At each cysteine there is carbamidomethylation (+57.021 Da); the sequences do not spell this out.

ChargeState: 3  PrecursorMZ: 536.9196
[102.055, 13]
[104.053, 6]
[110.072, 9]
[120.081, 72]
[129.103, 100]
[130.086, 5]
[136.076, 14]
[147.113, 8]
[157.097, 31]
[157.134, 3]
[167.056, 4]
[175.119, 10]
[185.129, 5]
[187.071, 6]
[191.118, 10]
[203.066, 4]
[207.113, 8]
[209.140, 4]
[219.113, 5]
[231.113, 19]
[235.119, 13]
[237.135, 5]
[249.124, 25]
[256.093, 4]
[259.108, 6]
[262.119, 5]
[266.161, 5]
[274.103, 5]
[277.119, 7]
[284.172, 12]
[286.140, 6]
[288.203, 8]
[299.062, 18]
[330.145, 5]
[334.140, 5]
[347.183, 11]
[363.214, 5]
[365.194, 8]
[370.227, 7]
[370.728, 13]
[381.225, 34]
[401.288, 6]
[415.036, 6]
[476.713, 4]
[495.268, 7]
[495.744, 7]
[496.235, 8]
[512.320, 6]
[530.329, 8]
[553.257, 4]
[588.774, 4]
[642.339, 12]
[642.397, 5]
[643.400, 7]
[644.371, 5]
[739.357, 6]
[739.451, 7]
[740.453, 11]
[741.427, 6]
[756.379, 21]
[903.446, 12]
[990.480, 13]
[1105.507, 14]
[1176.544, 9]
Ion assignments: 147.11 [y1 +K] | 284.17 [y2 +H] | 381.23 [y3 +P] | 191.12 [y3++] | 495.27 [y4 +N] | 642.34 [y5 +F] | 756.38 [y6 +N] | 903.45 [y7 +F] | 990.48 [y8 +S] | 495.74 [y8++] | 1105.51 [y9 +D] | 553.26 [y9++] | 1176.54 [y10 +A] | 588.77 [y10++] | 157.10 [b2 +GV] | 286.14 [b3 +E] | 130.09 [y1-NH3] | 266.16 [y2-H2O] | 363.21 [y3-H2O] | 739.36 [y6-NH3] | 129.10 [a2] | 187.07 [internal AD] | 203.07 [internal DS] | 219.11 [internal FA] | 235.12 [internal PH] | 249.12 [internal EF-CO] | 256.09 [internal ADS-H2O] | 259.11 [internal EF-H2O] | 262.12 [internal FN] | 274.10 [internal ADS] | 277.12 [internal EF] | 334.14 [internal FAD] | 102.06 [immonium E] | 110.07 [immonium H] | 120.08 [immonium F]
Ranking:
1) GVEFADSFNFNPHK | 99%
Molecular formula: C74H101N19O22
Calculated mass: 1607.7369 Da
Error: +0.1 ppm
Bond coverage: 12 of 13
Protein match: Aromatic-L-amino-acid decarboxylase (DDC, P20711)
Species: Homo sapiens
Precursor neutral mass: 1607.737 Da
Residues whose order the peaks leave open: G1-V2

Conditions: Species sampled: Homo sapiens. The sample: material: kidney tissue; method: LC-MS/MS, Q Exactive HF. Note that fragmentation was by HCD.